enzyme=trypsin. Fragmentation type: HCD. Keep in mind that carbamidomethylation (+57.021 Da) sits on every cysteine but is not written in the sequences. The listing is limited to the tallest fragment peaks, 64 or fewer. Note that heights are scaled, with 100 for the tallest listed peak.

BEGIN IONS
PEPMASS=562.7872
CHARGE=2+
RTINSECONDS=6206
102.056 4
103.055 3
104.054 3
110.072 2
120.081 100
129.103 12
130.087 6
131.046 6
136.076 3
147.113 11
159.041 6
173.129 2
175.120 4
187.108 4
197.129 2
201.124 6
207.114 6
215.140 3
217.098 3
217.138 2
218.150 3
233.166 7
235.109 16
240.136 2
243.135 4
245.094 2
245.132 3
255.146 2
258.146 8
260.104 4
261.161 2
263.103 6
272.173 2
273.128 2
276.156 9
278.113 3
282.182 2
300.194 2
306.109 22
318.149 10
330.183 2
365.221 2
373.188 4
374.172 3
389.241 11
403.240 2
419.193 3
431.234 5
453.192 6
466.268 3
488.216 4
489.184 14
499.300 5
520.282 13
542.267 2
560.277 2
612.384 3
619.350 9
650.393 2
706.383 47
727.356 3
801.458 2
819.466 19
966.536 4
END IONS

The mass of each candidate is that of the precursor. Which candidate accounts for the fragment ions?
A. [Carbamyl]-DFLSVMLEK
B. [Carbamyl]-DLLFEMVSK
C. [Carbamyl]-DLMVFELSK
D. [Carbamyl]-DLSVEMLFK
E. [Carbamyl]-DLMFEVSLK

A
Count the b and y ions that match: 11 for A, 3 for B, 3 for C, 3 for D and 3 for E.

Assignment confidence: confident
Peak annotations: imm E at 102.056, imm M at 104.054, imm F at 120.081, y1-H2O at 129.103, y1-NH3 at 130.087, a1 at 131.046, y1 at 147.113, b1 at 159.041, internal-LS-CO at 173.129, internal-SV at 187.108, internal-LS at 201.124, internal-LE-CO at 215.140, internal-ML-CO at 217.138, internal-FL-CO at 233.166, internal-LE at 243.135, internal-ML at 245.132, y2-H2O at 258.146, internal-FL at 261.161, y2 at 276.156, a2 at 278.113, internal-LSV-H2O at 282.182, internal-LSV at 300.194, b2 at 306.109, internal-SVM at 318.149, y3 at 389.241, b3 at 419.193, internal-LSVM at 431.234, b4-H2O at 488.216, y4 at 520.282, y5 at 619.350, y6 at 706.383, y7-H2O at 801.458, y7 at 819.466, y8 at 966.536